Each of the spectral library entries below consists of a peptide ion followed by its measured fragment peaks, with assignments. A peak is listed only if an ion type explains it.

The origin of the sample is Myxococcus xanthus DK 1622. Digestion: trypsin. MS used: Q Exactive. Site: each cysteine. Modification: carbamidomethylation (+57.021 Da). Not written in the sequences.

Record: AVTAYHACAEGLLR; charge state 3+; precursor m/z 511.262
<pre>
110.07 <0.57> imm(H);
112.09 <0.03> imm(R-NH3);
136.08 <0.29> imm(Y);
143.12 <1.00> a2;
145.10 <0.10> internal TA-CO;
158.09 <0.05> y1-NH3;
171.11 <0.30> b2;
173.09 <0.10> internal TA;
173.13 <0.17> internal VT-CO;
175.12 <0.35> y1;
181.11 <0.03> internal HA-CO;
201.12 <0.12> internal VT;
209.10 <0.10> internal HA;
254.15 <0.04> b3-H2O;
271.18 <0.04> y2-NH3;
273.14 <0.06> internal YH-CO;
288.20 <0.06> y2;
301.13 <0.14> internal YH;
372.17 <0.09> internal AYH;
458.31 <0.12> y4;
473.22 <0.06> b9(2+);
513.76 <0.30> y9(2+);
587.35 <0.05> y5;
595.29 <0.09> y10(2+);
625.31 <0.04> b6-H2O;
630.81 <0.06> y11(2+);
658.39 <0.10> y6;
681.34 <0.18> y12(2+);
818.42 <0.23> y7;
889.46 <0.41> y8;
1026.52 <0.13> y9
</pre>
Certainty: very high

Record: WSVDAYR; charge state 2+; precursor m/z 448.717
<pre>
72.08 <0.66> imm(V);
112.09 <0.07> imm(R-NH3);
136.08 <0.20> imm(Y);
158.09 <0.07> y1-NH3;
159.09 <1.00> imm(W);
175.12 <0.37> y1;
246.12 <0.07> a2;
256.11 <0.05> b2-H2O;
274.12 <0.06> b2;
321.16 <0.07> y2-NH3;
338.18 <0.06> y2;
409.22 <0.33> y3;
524.25 <0.31> y4;
623.32 <0.24> y5;
710.35 <0.41> y6
</pre>
Certainty: very high

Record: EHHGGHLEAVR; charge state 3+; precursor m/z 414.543
<pre>
86.10 <0.32> imm(L/I);
102.06 <0.03> a1;
110.07 <1.00> imm(H);
112.09 <0.03> imm(R-NH3);
158.09 <0.06> y1-NH3;
167.09 <0.05> internal HG-CO;
171.11 <0.02> internal AV;
175.12 <0.24> y1;
195.09 <0.16> internal HG;
201.09 <0.03> internal EA;
215.14 <0.02> internal LE-CO;
239.11 <0.05> a2;
243.13 <0.02> internal LE;
249.10 <0.24> b2-H2O;
252.11 <0.12> internal HGG;
257.16 <0.04> y2-NH3;
267.11 <0.19> b2;
274.19 <0.04> y2;
319.13 <0.08> b6-H2O(2+);
325.84 <0.04> y9(3+);
328.14 <0.04> b6(2+);
345.22 <0.22> y3;
362.71 <0.11> y6(2+);
371.53 <0.05> y10(3+);
386.16 <0.07> b3-H2O;
389.17 <0.05> internal HHGG;
391.22 <0.03> y7(2+);
408.54 <0.05> p-H2O(3+);
419.73 <0.15> y8(2+);
456.26 <0.05> y4-H2O;
474.27 <0.47> y4;
479.25 <0.04> y9-H2O(2+);
488.26 <0.30> y9(2+);
500.20 <0.04> b5-H2O;
587.35 <0.28> y5;
627.28 <0.03> a6;
637.26 <0.07> b6-H2O;
655.27 <0.04> b6;
724.41 <0.05> y6;
781.44 <0.07> y7;
838.45 <0.16> y8
</pre>
Certainty: very high